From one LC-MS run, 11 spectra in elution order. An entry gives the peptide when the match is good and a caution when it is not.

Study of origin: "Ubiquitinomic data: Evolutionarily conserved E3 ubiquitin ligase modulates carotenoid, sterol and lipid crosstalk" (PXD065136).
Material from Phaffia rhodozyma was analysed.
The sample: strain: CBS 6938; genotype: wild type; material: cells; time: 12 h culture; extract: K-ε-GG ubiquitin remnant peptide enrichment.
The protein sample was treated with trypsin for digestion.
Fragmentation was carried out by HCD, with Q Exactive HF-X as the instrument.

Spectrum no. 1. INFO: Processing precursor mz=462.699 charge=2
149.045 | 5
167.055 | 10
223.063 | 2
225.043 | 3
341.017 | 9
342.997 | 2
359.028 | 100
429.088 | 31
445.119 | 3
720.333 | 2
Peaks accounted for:
y6 720.33
Peptide: GM[+15.9949]AEVMDR
Assignment confidence: 0.60

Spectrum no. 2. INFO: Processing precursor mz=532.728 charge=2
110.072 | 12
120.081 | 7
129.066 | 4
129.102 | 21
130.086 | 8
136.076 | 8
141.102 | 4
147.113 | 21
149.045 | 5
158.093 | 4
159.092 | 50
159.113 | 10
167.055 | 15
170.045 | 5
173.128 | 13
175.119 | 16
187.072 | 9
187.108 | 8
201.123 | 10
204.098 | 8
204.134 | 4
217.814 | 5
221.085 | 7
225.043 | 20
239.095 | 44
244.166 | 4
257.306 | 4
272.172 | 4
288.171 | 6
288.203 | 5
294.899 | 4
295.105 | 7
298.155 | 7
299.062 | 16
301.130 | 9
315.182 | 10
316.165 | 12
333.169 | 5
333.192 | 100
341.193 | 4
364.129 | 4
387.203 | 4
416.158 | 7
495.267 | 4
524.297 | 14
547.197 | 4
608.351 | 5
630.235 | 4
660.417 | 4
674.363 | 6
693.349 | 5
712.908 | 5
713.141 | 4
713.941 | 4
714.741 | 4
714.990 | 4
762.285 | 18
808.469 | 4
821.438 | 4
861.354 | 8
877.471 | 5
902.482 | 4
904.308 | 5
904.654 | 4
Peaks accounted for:
b6 762.29
immonium H 110.07
y2-NH3 187.07
b2 301.13
immonium Y 136.08
y2 204.10
b7 861.35
b3 416.16
b5-H2O 630.24
b4 547.20
Peptide: YHDMTNVNA
Assignment confidence: 0.90
Molecular formula: C44H65N13O16S | From protein: Voltage-gated shaker-like K channel, subunit beta/KCNAB (A0A0F7SQ82)

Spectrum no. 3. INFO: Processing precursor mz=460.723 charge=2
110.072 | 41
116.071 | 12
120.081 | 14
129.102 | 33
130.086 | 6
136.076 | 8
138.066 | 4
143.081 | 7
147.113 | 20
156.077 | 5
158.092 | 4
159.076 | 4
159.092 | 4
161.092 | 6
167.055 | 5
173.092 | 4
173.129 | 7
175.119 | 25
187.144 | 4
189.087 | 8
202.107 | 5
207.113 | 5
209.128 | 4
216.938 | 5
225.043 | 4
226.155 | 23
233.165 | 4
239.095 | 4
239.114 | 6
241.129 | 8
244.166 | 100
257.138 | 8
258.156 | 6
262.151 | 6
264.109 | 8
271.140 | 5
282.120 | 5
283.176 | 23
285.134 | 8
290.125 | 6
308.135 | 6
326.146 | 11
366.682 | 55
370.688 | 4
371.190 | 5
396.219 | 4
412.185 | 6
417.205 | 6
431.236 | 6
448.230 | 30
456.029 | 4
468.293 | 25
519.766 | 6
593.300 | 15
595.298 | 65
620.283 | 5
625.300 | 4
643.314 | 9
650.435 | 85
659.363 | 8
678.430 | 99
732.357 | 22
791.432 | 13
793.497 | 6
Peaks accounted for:
y4 595.30
y5 2+ 366.68
immonium H 110.07
y3 448.23
y1 175.12
y5 732.36
immonium F 120.08
b3 326.15
b2 189.09
b3-H2O 308.14
a2 161.09
y6 2+ 417.21
y2 262.15
y1-NH3 158.09
immonium W 159.09
Peptide: STHFWSR
Assignment confidence: 0.99
Molecular formula: C42H57N13O11 | From protein: Uncharacterized protein (A0A0F7SJV4)

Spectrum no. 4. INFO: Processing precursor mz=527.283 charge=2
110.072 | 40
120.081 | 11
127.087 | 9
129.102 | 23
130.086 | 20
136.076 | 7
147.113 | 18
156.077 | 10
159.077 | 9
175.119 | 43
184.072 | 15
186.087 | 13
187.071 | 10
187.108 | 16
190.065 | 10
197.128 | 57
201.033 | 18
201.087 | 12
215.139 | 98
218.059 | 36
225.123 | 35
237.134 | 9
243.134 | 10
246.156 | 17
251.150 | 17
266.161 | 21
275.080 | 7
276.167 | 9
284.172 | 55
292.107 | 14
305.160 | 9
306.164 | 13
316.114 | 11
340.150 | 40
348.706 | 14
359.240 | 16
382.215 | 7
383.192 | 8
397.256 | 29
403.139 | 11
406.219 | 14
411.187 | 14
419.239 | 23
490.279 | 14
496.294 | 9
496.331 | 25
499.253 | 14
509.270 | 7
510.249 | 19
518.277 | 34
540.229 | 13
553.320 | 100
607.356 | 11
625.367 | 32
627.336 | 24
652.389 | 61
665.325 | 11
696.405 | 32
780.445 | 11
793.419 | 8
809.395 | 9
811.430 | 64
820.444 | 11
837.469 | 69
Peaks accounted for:
a2 215.14
y7 811.43
y2 284.17
immonium H 110.07
b3-H2O 340.15
b2-H2O 225.12
precursor-H2O 2+ 518.28
y6 696.41
y5 625.37
y3 397.26
y1-H2O 129.10
y2-H2O 266.16
y1-NH3 130.09
y1 147.11
internal-LH 251.15
b4-H2O 411.19
y6 2+ 348.71
y7 2+ 406.22
b5-H2O 540.23
internal-AE 201.09
internal-DAE 316.11
y5-H2O 607.36
internal-DA 187.07
b2 243.13
internal-DA-CO 159.08
y7-H2O 793.42
Peptide: ELDAEVLHK
Assignment confidence: 0.99
Molecular formula: C46H76N12O16 | From protein: 60s ribosomal protein l5 (A0A0F7SHW7)

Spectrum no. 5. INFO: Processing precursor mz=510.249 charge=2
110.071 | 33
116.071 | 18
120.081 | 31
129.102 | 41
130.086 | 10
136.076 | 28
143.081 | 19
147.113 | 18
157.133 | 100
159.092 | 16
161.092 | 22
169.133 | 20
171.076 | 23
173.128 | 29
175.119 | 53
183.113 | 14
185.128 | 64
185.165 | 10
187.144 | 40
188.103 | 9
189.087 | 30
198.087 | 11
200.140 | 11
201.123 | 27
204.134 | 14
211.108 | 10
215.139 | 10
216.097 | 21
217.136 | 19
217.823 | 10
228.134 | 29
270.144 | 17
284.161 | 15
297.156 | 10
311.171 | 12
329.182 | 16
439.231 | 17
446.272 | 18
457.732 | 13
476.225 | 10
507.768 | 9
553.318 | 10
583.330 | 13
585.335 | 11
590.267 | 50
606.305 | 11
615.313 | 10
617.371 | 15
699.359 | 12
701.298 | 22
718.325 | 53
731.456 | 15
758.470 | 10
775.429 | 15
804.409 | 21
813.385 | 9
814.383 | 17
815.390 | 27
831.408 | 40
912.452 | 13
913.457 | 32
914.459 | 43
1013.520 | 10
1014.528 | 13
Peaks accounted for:
y1 175.12
y5 718.33
y4 590.27
y6 831.41
b2 189.09
b2-H2O 171.08
a2 161.09
y5-NH3 701.30
y6-NH3 814.38
immonium W 159.09
b3-H2O 284.16
y3 476.23
Peptide: STLQNWDR
Assignment confidence: 0.99
Molecular formula: C43H66N14O15 | From protein: Chromatin remodelling complex atpase chain (A0A0F7SQW8)

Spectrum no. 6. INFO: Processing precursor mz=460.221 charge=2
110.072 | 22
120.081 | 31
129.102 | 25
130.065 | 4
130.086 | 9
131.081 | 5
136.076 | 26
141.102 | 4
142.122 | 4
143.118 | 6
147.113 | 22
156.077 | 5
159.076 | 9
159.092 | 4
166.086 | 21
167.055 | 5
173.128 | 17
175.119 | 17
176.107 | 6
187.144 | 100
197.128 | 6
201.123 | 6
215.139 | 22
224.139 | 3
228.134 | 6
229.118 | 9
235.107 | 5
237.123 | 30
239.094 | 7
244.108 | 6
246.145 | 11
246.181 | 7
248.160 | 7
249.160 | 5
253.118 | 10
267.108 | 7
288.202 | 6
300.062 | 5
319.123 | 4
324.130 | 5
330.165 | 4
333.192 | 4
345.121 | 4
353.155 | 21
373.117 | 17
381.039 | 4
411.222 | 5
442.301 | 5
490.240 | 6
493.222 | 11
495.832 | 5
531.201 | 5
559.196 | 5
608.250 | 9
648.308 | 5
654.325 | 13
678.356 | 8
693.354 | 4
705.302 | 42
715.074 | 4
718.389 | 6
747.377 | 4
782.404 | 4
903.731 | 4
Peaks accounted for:
a2 187.14
y5 705.30
y1-H2O 129.10
y1 147.11
b2 215.14
y5 2+ 353.16
internal-PDC[+57.0215] 373.12
y3 493.22
y4 608.25
y1-NH3 130.09
b2-H2O 197.13
internal-PDC[+57.0215]W 559.20
immonium W 159.09
y2 333.19
Peptide: TIPDC[+57.0215]WK
Assignment confidence: 0.99
Molecular formula: C41H62N10O12S | From protein: Zinc finger C2H2-type/integrase DNA-binding domain (A0A0F7SF08)

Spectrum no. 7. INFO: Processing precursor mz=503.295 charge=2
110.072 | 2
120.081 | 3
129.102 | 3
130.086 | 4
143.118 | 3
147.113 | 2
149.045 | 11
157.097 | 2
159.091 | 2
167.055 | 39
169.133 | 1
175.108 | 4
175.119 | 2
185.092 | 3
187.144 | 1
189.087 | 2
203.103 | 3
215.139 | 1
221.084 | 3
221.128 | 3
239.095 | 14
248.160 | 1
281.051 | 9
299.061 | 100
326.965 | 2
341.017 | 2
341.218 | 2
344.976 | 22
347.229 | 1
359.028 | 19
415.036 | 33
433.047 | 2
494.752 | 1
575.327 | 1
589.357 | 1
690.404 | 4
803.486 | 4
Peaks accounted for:
a2 175.11
y7 803.49
y1-NH3 130.09
y6 690.40
b2 203.10
y1-H2O 129.10
b2-H2O 185.09
y1 147.11
y5 589.36
y2 248.16
y3 347.23
Peptide: TTLTLEVTK
Assignment confidence: 0.90
Molecular formula: C44H80N10O16 | From protein: Meiotic cell division protein Pelota/DOM34 (A0A0F7SFF0)

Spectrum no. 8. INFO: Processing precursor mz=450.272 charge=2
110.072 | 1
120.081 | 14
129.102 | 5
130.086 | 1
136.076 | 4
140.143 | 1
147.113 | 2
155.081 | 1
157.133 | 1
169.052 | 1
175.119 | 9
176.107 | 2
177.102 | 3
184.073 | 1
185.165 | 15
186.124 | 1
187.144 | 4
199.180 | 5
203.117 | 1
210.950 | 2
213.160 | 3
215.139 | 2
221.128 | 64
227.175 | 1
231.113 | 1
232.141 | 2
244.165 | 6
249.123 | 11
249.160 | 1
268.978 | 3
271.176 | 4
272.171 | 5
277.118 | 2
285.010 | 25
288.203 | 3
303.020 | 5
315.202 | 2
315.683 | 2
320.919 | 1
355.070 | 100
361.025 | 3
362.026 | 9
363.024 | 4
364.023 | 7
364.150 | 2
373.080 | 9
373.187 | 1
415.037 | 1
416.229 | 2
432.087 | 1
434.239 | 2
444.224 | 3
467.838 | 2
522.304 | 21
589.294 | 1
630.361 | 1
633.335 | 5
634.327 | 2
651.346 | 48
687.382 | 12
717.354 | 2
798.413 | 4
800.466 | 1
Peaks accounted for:
a2 185.17
immonium F 120.08
y7 687.38
y2 244.17
y1-H2O 129.10
b2 213.16
y6 2+ 315.68
y1 147.11
y3 315.20
y8 800.47
y6 630.36
y1-NH3 130.09
Peptide: VIGPFAAPK
Assignment confidence: 0.90
Molecular formula: C44H70N10O10 | From protein: Acetyl-coenzyme A synthetase (A0A0F7SUN2)

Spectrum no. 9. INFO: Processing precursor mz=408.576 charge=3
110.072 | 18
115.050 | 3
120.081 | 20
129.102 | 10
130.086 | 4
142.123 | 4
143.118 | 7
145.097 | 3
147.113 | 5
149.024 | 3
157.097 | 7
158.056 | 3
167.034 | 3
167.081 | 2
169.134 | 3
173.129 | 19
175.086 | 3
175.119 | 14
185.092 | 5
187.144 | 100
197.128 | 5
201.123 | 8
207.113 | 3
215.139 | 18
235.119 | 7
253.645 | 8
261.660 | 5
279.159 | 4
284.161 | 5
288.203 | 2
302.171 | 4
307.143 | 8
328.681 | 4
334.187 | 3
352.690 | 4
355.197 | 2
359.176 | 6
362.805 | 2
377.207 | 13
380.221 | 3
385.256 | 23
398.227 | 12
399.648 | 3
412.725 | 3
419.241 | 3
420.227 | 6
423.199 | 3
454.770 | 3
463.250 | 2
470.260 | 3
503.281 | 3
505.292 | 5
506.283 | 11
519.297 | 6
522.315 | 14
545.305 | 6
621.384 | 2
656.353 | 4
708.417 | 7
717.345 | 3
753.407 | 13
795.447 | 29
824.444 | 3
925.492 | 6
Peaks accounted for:
a2 187.14
y7 795.45
y3 385.26
internal-LS-CO 173.13
b2 215.14
immonium H 110.07
y1 175.12
y4 522.32
y7 2+ 398.23
internal-LS 201.12
internal-HP 235.12
y6 708.42
y4 2+ 261.66
internal-TLS-H2O 284.16
b2-H2O 197.13
y9 2+ 505.29
internal-TLS 302.17
y8 2+ 454.77
internal-VHP 334.19
y5 621.38
y2 288.20
Peptide: TLTLSSVHPIR
Assignment confidence: 0.99
Molecular formula: C54H94N16O16 | From protein: F-box domain (A0A0F7SEW0)

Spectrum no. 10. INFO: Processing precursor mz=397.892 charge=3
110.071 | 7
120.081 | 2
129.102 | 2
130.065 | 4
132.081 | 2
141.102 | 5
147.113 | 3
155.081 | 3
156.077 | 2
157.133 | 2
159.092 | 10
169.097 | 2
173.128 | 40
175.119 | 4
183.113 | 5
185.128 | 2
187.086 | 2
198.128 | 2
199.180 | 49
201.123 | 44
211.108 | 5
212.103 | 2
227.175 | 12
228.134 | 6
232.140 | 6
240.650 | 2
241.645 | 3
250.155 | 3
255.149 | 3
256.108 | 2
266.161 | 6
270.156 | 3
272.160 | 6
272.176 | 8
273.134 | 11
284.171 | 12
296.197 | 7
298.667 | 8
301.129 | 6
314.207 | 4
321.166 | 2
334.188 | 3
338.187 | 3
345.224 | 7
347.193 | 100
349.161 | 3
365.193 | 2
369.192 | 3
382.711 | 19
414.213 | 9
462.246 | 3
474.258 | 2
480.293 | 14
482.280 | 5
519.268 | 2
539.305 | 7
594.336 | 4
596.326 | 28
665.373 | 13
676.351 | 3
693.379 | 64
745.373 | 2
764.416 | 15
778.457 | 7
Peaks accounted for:
y4 480.29
y6 665.37
y2 284.17
immonium W 159.09
b3 414.21
y7 778.46
immonium H 110.07
b2 228.13
y2-H2O 266.16
b2-NH3 211.11
y5 594.34
y1 147.11
y4 2+ 240.65
y1-H2O 129.10
y8-NH3 2+ 474.26
Peptide: INWIANPVHK
Assignment confidence: 0.99
Molecular formula: C56H86N16O13 | From protein: Ribosomal protein L15 (A0A0F7SEZ5)

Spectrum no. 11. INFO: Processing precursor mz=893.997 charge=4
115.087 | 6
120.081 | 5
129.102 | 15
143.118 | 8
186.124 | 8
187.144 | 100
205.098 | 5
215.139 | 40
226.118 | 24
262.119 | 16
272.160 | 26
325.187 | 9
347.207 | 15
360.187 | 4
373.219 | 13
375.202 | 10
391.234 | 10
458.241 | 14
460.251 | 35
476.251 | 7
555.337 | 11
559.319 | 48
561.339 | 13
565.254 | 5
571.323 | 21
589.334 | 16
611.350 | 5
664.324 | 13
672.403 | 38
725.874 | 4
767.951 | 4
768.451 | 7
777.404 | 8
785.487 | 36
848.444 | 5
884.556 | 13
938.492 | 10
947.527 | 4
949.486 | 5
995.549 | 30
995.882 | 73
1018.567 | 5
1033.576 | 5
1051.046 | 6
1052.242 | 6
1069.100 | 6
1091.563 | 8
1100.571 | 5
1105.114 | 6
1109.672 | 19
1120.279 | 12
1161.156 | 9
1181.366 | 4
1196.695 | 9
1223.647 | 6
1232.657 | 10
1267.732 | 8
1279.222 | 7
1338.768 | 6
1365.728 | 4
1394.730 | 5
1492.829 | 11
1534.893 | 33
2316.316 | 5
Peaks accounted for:
a2 187.14
y30 3+ M+1 995.88
y5 559.32
b2 215.14
y6 672.40
y7 785.49
y4 460.25
y15 1534.89
y30 3+ 995.55
b3 272.16
internal-PQ 226.12
b6-H2O 571.32
y10 1109.67
internal-GFG 262.12
b6 589.33
b5-H2O 458.24
y3 373.22
internal-PAMQHV 664.32
a6 561.34
y8 884.56
y34 3+ 1120.28
y10 2+ 555.34
y30 2+ 1492.83
internal-LGFG 375.20
b26 2+ 1232.66
internal-PQV 325.19
y11 1196.70
y24 2+ 1161.16
internal-GK 186.12
y12 1267.73
y26 2+ 1279.22
b5 476.25
y15 2+ M+1 768.45
y13 1338.77
b26-H2O 2+ 1223.65
y32 3+ 1052.24
y22 2+ 1069.10
immonium F 120.08
internal-PAMQH 565.25
b29 2+ 1394.73
y21 2+ 1018.57
internal-GF 205.10
b13 1365.73
y15 2+ 767.95
internal-SSGK 360.19
Peptide: TLGFGIPAMQHVIATAASSGKPVAASPQVLIVSPTR
Assignment confidence: 0.99
Molecular formula: C160H266N44O46S | From protein: RNA helicase (A0A0F7SV88)